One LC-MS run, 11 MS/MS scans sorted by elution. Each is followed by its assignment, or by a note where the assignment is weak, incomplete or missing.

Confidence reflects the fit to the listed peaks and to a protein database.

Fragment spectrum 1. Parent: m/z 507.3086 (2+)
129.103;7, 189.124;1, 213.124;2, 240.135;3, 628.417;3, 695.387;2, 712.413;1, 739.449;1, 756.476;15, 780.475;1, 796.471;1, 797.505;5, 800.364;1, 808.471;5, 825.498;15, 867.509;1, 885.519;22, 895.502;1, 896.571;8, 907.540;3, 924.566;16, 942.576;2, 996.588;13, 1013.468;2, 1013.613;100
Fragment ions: y2+ +VA 189.124, y6+ 628.417, y7+ +Q 756.476, y8+ +E 885.519, b6+ 712.413, b7+ +L 825.498, b8+ +V 924.566, y7-NH3+ 739.449, y8-H2O+ 867.509, b2-H2O+ 240.135, b6-NH3+ 695.387, b7-NH3+ 808.471, b8-NH3+ 907.540, a7+ 797.505, a8+ 896.571, precursor+ 1013.613
Proposed sequence: KEQGRLLVA
Reliability: 99%
Explained intensity: 87%
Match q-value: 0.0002
Order not fixed by the main ion series: G4-L6

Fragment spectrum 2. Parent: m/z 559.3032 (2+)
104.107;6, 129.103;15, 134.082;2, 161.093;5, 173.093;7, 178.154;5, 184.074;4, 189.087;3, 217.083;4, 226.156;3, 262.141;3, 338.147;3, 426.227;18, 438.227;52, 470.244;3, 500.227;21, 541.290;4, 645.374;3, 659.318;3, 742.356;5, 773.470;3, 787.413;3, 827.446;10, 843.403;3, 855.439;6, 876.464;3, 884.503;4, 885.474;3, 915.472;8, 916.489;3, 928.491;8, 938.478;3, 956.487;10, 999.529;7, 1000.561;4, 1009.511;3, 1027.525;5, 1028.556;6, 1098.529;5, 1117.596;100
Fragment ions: y5+ 645.374, y6+ +K 773.470, b2+ +SE 217.083, b5+ +QKW 659.318, b6+ +K 787.413, b7+ +Q 915.472, b8+ +L 1028.556, y7-NH3+ 884.503, a2+ 189.087, a8+ 1000.561
Proposed sequence: SEQKWKQLA
Reliability: 90%
Explained intensity: 11%
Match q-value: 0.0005
Order not fixed by the main ion series: S1-E2

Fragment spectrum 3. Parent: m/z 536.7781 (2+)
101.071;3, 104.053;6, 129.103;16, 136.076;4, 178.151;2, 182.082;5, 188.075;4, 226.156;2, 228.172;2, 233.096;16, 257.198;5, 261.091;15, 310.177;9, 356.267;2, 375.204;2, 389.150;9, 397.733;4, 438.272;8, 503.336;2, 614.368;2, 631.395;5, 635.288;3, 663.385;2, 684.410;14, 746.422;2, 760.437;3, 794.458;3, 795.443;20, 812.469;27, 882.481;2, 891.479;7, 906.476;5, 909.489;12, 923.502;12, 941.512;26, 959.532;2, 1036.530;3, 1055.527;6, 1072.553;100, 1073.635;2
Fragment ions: y1+ +Y 182.082, y2+ +K 310.177, y3+ +K 438.272, y5+ +FV 684.410, y6+ +Q 812.469, y7+ +E 941.512, b2+ +ME 261.091, b3+ +Q 389.150, b5+ +FV 635.288, b7+ +KK 891.479, y6-NH3+ 795.443, y7-H2O+ 923.502, a2+ 233.096, precursor+ 1072.553, internal-VK 228.172, internal-KK 257.198, internal-VKK 356.267, internal-QFV 375.204, internal-FVKK 503.336, immonium Q 101.071, immonium M 104.053, immonium Y 136.076
Proposed sequence: MEQFVKKY
Reliability: 99%
Explained intensity: 80%
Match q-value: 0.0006
Order not fixed by the main ion series: F4-V5

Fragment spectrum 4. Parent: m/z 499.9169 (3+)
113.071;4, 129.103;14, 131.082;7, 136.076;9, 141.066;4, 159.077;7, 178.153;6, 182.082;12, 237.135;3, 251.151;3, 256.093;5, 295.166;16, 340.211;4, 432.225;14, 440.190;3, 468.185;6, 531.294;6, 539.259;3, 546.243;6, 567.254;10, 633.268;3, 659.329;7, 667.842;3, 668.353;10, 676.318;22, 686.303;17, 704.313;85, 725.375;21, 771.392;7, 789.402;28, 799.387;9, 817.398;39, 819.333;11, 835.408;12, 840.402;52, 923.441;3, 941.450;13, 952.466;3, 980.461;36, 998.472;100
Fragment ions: y1+ +Y 182.082, y6++ 340.211, b5+ 633.268, b7+ +AD 819.333, immonium Y 136.076
Proposed sequence: RSEMEADIKAGKY
Reliability: 70%
Lower-ranked matches: another sequence or form 30%

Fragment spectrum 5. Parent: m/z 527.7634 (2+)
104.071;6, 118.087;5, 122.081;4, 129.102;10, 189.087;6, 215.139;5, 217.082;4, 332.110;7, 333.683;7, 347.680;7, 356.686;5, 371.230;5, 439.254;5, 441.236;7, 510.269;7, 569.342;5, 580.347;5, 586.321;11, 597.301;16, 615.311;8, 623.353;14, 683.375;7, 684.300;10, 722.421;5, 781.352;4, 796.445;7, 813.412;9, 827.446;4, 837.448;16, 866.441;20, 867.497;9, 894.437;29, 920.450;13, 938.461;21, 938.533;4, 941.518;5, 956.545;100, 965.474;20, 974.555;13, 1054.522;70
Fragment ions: nothing assigned
Proposed sequence: no peptide assigned

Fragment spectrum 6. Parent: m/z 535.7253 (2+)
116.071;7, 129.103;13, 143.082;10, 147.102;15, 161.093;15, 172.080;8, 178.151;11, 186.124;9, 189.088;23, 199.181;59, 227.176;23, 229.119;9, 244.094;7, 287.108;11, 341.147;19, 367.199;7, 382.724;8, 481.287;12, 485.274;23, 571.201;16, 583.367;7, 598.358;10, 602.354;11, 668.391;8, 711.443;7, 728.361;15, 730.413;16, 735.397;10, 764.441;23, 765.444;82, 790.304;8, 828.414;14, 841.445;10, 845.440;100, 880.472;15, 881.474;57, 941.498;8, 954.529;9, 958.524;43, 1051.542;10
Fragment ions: nothing assigned
Proposed sequence: none found
Part of the spectrum fits: ILDQKINEV, 2+, precursor 536.31. Ions: b2+ 227.176, b5+ 598.358, y5+ 602.354, b6+ 711.443, y6+ 730.413, y7+ 845.440, b8+ 954.529, y8+ 958.524

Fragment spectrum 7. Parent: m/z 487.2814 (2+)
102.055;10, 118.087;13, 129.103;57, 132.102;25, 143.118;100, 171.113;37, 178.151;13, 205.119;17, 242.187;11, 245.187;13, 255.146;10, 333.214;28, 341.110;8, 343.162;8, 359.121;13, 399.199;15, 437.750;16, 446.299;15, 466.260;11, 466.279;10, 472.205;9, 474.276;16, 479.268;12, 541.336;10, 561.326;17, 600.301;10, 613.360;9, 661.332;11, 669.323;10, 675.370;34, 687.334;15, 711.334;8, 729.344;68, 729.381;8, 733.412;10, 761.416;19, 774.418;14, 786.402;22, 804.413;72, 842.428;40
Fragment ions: nothing assigned
Proposed sequence: no confident match
Part of the spectrum fits: GLENDLKSV, 2+, precursor 487.76. Ions: y1+ 118.087, b2+ 171.113, y2+ 205.119, y3+ 333.214, y4+ 446.299, y5+ 561.326, y6+ 675.370, y7+ 804.413

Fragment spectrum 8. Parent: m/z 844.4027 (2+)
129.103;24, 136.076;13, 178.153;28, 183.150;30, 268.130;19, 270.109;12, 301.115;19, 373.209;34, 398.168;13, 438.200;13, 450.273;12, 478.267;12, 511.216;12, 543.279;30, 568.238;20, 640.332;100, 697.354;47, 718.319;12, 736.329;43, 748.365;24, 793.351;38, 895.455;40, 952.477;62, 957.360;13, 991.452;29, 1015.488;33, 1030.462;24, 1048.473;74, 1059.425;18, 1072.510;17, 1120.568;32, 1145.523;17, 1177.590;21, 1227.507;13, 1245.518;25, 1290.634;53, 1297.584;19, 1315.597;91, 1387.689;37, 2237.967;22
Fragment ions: nothing assigned
Proposed sequence: unidentified

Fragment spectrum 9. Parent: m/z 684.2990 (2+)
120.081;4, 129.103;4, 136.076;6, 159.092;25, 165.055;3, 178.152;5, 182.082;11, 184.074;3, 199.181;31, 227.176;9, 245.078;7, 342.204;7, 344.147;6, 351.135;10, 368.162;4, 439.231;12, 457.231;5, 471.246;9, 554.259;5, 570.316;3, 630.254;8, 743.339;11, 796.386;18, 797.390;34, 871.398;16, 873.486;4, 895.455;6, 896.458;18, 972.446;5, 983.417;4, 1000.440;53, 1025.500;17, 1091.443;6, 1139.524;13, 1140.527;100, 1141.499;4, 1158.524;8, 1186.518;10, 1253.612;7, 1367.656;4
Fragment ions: y1+ +Y 182.082, y2+ +W 368.162, b5+ 630.254, b6+ +L 743.339, b7+ +Q 871.398, b8+ +E 1000.440, b9+ +W 1186.518, b8-NH3+ 983.417, a8+ 972.446, a9+ 1158.524, immonium F 120.081, immonium Y 136.076, immonium W 159.092
Proposed sequence: FTDHELQEWY
Reliability: 95%
Explained intensity: 32%
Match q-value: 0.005
Order not fixed by the main ion series: F1-E5

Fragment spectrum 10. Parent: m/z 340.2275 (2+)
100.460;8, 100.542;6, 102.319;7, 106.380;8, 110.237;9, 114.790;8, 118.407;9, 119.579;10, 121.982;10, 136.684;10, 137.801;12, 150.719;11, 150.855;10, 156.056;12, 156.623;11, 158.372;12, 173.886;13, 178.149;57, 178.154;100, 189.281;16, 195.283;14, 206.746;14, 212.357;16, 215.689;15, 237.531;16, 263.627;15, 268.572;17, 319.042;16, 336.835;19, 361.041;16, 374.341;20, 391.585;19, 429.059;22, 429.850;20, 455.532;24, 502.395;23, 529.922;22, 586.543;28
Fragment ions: nothing assigned
Proposed sequence: none found

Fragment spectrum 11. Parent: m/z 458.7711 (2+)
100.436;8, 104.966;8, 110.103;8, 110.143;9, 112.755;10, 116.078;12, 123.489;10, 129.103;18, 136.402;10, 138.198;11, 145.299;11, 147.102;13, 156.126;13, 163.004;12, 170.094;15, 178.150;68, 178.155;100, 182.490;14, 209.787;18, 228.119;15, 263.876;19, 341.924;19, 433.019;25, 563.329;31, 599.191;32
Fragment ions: nothing assigned
Proposed sequence: none found

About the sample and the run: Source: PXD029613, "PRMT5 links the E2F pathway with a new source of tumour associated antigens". Organism(s): Homo sapiens. Conditions of this sample: strain: HCT116; material: colon cancer cells. Was there a digestion step? No, the peptides were measured without protease treatment. The peptides were measured on Orbitrap Fusion Lumos.